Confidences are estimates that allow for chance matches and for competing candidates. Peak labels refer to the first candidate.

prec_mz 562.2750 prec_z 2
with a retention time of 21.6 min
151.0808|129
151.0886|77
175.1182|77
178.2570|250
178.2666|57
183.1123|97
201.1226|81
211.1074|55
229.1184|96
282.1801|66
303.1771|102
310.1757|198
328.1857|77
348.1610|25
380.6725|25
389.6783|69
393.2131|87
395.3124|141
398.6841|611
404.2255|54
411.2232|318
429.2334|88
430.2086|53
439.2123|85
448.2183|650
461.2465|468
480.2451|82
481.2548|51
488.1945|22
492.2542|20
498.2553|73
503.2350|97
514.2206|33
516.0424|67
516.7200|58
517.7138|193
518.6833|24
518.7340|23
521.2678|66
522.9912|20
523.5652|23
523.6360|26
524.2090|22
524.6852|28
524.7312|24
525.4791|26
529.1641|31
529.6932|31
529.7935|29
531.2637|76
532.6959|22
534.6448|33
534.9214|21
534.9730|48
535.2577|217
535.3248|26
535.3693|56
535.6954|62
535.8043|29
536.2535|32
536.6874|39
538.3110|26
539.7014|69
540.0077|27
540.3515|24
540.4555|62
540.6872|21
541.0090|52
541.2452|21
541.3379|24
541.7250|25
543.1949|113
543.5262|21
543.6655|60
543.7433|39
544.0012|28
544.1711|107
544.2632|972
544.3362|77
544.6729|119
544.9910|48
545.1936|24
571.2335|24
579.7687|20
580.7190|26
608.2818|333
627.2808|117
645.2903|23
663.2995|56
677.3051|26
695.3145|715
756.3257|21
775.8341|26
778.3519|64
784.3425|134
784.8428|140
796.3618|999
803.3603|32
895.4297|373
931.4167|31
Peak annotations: y1 +R (175.12), y2 +Q (303.18), y3 +T (404.23), y4 +G (461.25), y5 +M[Oxidation] (608.28), y6 +S (695.31), y6²⁺ (348.16), y7 +T (796.36), y7²⁺ (398.68), y8 +V (895.43), y8²⁺ (448.22), b2 +EV (229.12), b3 +V (328.19), b4 +T (429.23), b6 +SM[Oxidation] (663.30), y6-H2O (677.31), y7-H2O (778.35), y7-H2O²⁺ (389.68), y8-H2O²⁺ (439.21), b2-H2O (211.11), b3-H2O (310.18), b4-H2O (411.22), b5-H2O (498.26), b6-H2O (645.29), b8-H2O (803.36), b9-H2O (931.42), a2 (201.12)
Leading candidate: EVVTSM[Oxidation]GTQR (prob. 99%)
Mods: oxidation on M6; Explained intensity: 53%; Bonds covered: 8 of 9; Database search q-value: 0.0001; Protein match: Kelch-like protein 12 (KLHL12, Q53G59); Order not fixed by the main ion series: E1-V2

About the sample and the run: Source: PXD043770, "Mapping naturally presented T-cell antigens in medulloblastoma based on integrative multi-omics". In terms of species, the sample is from Homo sapiens. Sample details: material: brain tumor tissue; clinical group: medulloblastoma; extract: HLA class I immunoprecipitation (W6/32). No protease step here; the peptides were measured undigested. The instrument was Orbitrap Fusion Lumos, and the fragmentation method was CID.